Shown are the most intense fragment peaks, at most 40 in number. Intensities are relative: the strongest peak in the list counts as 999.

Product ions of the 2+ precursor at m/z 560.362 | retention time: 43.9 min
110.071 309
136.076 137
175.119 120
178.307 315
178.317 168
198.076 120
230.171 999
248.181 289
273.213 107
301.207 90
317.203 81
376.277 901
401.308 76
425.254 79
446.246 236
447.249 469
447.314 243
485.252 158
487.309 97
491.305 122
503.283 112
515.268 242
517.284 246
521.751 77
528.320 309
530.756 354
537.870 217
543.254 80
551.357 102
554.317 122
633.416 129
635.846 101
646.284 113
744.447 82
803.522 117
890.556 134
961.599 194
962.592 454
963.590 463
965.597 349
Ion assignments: {"376.277": "y1+ +K[+229.1629]", "633.416": "y4+ +SGL", "803.522": "y6+ +GL", "317.203": "b1+ +[+229.1629]-S", "487.309": "b3+ +GL", "744.447": "b6+ +SGL", "551.357": "p-H2O++", "230.171": "cleaved tag"}
Putative IDs:
* [+229.1629]-SGLSGLK[+229.1629] (low)
* [+229.1629]-SVASVAK[+229.1629] (very low)
The evidence is split between these peptides.
Precursor neutral mass: 1118.709 Da

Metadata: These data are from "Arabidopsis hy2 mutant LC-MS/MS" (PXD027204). Taxon: Arabidopsis thaliana. Sample details: strain: Col-4; material: seedlings; genotype: wild type; medium: half-strength Murashige and Skoog, 1% sucrose, agar; fraction: 5. Peptides were generated by digestion with trypsin. Fragmentation was carried out by HCD, with Orbitrap Fusion Lumos as the instrument.